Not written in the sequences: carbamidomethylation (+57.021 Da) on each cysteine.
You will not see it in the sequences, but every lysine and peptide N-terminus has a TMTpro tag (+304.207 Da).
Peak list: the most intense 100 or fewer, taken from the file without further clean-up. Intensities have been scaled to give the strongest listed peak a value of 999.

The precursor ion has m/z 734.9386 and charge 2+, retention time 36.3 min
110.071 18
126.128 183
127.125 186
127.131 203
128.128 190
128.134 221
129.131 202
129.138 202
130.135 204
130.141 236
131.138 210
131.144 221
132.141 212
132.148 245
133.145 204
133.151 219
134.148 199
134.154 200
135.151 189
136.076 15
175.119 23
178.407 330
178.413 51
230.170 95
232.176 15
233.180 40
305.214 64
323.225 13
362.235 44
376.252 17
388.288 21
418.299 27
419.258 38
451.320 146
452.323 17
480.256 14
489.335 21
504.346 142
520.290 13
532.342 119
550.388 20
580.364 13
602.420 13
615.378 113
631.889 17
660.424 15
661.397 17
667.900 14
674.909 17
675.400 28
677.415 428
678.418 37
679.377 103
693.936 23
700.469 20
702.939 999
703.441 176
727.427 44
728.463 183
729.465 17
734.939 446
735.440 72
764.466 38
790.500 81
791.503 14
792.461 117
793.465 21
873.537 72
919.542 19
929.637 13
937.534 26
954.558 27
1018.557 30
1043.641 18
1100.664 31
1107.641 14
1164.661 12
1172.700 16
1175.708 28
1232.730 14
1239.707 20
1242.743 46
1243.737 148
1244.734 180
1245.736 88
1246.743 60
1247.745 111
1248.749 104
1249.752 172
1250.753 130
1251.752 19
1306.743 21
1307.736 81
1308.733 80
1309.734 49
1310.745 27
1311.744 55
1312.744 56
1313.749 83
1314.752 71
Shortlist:
  GGIM(ox)LPEK | 0.99
PTMs: oxidation on M4
Chemical formula: C53[13C]14H115N11[15N]4O18S
Calculated monoisotopic mass: 1467.8616 Da
Mass error: +0.7 ppm
Intensity explained: 73%
Backbone bonds with an ion: 7 of 7
From protein: 10 kDa heat shock protein, mitochondrial (HSPE1, P61604)
Location: 29-36
Organism: Homo sapiens
Assignments: 126.128 = reporter ion, 127.125 = reporter ion, 127.131 = reporter ion, 128.128 = reporter ion, 128.134 = reporter ion, 129.131 = reporter ion, 129.138 = reporter ion, 130.135 = reporter ion, 130.141 = reporter ion, 131.138 = reporter ion, 131.144 = reporter ion, 132.141 = reporter ion, 132.148 = reporter ion, 133.145 = reporter ion, 133.151 = reporter ion, 134.148 = reporter ion, 134.154 = reporter ion, 135.151 = reporter ion, 305.214 = tag ion, 362.235 = b1, 419.258 = b2, 451.320 = y1, 452.323 = y1 13C, 504.346 = a3, 532.342 = b3, 580.364 = y2, 615.378 = b4-64, 677.415 = y3, 678.418 = y3 13C, 679.377 = b4, 702.939 = p-64^2, 703.441 = p-64^2 13C, 728.463 = b5-64, 729.465 = b5-64 13C, 734.939 = p^2, 735.440 = p^2 13C, 764.466 = a5, 790.500 = y4, 791.503 = y4 13C, 792.461 = b5, 793.465 = b5 13C, 873.537 = y5-64, 937.534 = y5, 954.558 = b7-64, 1018.557 = b7, 1043.641 = y7-64, 1107.641 = y7

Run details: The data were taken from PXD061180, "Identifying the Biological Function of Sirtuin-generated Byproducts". Sample origin: Homo sapiens. Recorded for this sample: strain: HCT116; material: cell lysate; extract: soluble fraction after 48-58 °C heat gradient; multiplexed treatments: water control, O-acetyl-ADP-ribose, ADP-ribose, nicotinamide, NAD, AMP (1 mM each). Digestion was done with trypsin. Acquisition details: instrument Orbitrap Fusion Lumos, fragmentation HCD.